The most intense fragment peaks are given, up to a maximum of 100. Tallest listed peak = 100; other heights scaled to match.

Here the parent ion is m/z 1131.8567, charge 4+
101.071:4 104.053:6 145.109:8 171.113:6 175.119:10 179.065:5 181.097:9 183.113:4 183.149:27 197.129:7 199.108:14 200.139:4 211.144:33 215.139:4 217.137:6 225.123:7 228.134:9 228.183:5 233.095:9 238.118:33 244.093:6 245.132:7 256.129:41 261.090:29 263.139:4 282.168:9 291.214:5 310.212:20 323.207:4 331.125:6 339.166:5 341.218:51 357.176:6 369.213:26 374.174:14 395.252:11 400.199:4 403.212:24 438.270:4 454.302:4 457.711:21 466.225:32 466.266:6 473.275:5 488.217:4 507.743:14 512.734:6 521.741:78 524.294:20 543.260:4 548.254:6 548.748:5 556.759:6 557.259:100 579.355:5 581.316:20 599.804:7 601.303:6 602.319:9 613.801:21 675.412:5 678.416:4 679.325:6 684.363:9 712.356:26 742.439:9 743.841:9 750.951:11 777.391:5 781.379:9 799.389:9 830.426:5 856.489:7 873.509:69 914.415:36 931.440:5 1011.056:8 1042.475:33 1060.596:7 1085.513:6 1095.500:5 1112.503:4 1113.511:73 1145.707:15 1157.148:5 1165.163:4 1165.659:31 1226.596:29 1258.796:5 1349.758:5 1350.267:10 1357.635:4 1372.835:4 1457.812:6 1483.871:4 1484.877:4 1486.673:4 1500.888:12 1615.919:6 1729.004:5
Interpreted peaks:
| m/z | ion |
|---|---|
| 557.26 | b9++ |
| 521.74 | b8++ |
| 1113.51 | b9 |
| 873.51 | y6 |
| 341.22 | internal LNL |
| 256.13 | internal PTG |
| 914.42 | b7 |
| 211.14 | internal LP |
| 1042.48 | b8 |
| 238.12 | internal PTG-H2O |
| 1165.66 | y17++ |
| 261.09 | internal ME |
| 1226.60 | b10 |
| 183.15 | internal LP-CO |
| 369.21 | internal LPTG |
| 712.36 | b5 |
| 403.21 | y3 |
| 457.71 | b7++ |
| 613.80 | b10++ |
| 581.32 | b4 |
| 524.29 | b3 |
| 310.21 | internal PIV |
| 1145.71 | y7 |
| 374.17 | internal IME |
| 199.11 | internal PT |
| 1500.89 | y10 |
| 750.95 | y10++ |
| 395.25 | b2 |
| 175.12 | y1 |
| 1350.27 | y21++ iso1 |
| 742.44 | y10-NH3++ |
| 181.10 | internal PT-H2O |
| 743.84 | b12++ |
| 602.32 | internal PIVYE |
| 684.36 | a5 |
| 282.17 | b1 |
| 228.13 | internal LN |
| 233.10 | internal ME-CO |
| 781.38 | b6-H2O |
| 799.39 | b6 |
| 145.11 | whole tag |
| 1011.06 | y14++ |
| 1060.60 | y15++ |
| 245.13 | internal IM |
| 856.49 | y6-NH3 |
| 512.73 | b8-H2O++ |
| 104.05 | imm M |
| 466.27 | internal PTGIP |
| 357.18 | internal ELN |
| 171.11 | internal GI |
| 1615.92 | y11 |
| 217.14 | internal IM-CO |
| 548.25 | b9-H2O++ |
| 331.13 | internal SDQ |
| 679.33 | b11++ |
| 244.09 | internal DQ |
| 1085.51 | a9 |
| 1095.50 | b9-H2O |
| 675.41 | y4 |
| 339.17 | internal ELN-H2O |
| 1157.15 | y17-NH3++ |
| 1258.80 | y8 |
| 548.75 | b9-NH3++ |
| 473.28 | internal PIVY |
| 1349.76 | y21++ |
| 1729.00 | y12 |
| 1486.67 | b12 |
| 1357.64 | b11 |
| 1372.84 | y9 |
| 101.07 | imm Q |
| 263.14 | internal VY |
| 200.14 | internal LN-CO |
| 438.27 | internal LNLP |
| 488.22 | internal MELN |
| 400.20 | b6++ |
| 1484.88 | y10-NH3 iso1 |
| 1483.87 | y10-NH3 |
Best candidate: (+144.10)-HLEGMSDQAIMELNLPTGIPIVYELDQNLK(+144.10)PTK(+144.10)PMR
Confidence: almost certain, 99%
Formula: C192[13C]9H331N50[15N]3O58S3
Monoisotopic mass: 4523.3956 Da
Error: +0.5 ppm
Bonds covered: 26 of 35
Source protein: Phosphoglycerate mutase 2 (Pgam2, O70250)
Residues: 196-231
Precursor neutral mass: 4523.398 Da
Stretches of unproven order: L13-L15, P16-I19, P20-I21, Y23-E24, P31-T32, P34-M35

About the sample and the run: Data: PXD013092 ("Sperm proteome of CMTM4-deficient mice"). Taxonomy: Mus musculus. Sample details: material: sperm; itraq mix: Cmtm4 knockout and wild type. Peptides were produced with trypsin as the protease. Recorded on Q Exactive.